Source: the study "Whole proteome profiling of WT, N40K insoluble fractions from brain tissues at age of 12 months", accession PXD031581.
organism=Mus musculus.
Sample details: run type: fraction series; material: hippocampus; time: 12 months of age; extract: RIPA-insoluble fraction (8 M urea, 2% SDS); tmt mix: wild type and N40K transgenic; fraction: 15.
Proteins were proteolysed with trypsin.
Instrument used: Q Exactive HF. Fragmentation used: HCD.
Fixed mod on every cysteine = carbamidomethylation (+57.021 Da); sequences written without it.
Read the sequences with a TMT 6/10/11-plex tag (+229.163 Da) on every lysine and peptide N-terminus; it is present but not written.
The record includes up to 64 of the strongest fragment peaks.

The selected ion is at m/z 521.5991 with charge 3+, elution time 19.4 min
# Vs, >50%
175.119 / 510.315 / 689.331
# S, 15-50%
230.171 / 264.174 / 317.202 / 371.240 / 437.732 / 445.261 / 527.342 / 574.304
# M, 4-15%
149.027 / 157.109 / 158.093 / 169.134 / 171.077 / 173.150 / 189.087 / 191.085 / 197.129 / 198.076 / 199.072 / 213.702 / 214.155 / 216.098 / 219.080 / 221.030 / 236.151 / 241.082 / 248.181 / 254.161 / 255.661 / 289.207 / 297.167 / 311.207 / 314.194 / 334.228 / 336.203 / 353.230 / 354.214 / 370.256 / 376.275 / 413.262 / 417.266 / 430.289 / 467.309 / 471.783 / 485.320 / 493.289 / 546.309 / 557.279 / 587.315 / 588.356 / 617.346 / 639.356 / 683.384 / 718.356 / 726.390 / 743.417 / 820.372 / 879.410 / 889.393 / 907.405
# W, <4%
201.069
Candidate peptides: {"SQEDMSEPVRR": "99%"}
PTMs: only the fixed ones; Elemental formula: C60[13C]4H108N19[15N]O23S; Theoretical neutral mass: 1561.7721 Da; Precursor error: +2.1 ppm; Bond coverage: 9 of 10; Protein: CLIP-associating protein 2 (Clasp2, Q8BRT1); Protein's organism: Mus musculus; Observed mass: 1561.775 Da; Residues whose order the peaks leave open: V9-R10
Peak labels: 175.12 y1, 430.29 y3, 527.34 y4, 264.17 y4++, 743.42 y6, 437.73 y7++, 317.20 b1, 445.26 b2, 574.30 b3, 689.33 b4, 820.37 b5, 907.41 b6, 157.11 y1-H2O, 158.09 y1-NH3, 314.19 y2-NH3, 413.26 y3-NH3, 510.32 y4-NH3, 255.66 y4-NH3++, 639.36 y5-NH3, 726.39 y6-NH3, 557.28 b3-NH3, 889.39 b6-H2O, 289.21 a1, 417.27 a2, 546.31 a3, 879.41 a6, 169.13 int. PV-CO, 191.09 int. MS-CO, 197.13 int. PV, 201.07 int. MS-H2O, 219.08 int. MS, 353.23 int. PVR, 230.17 whole tag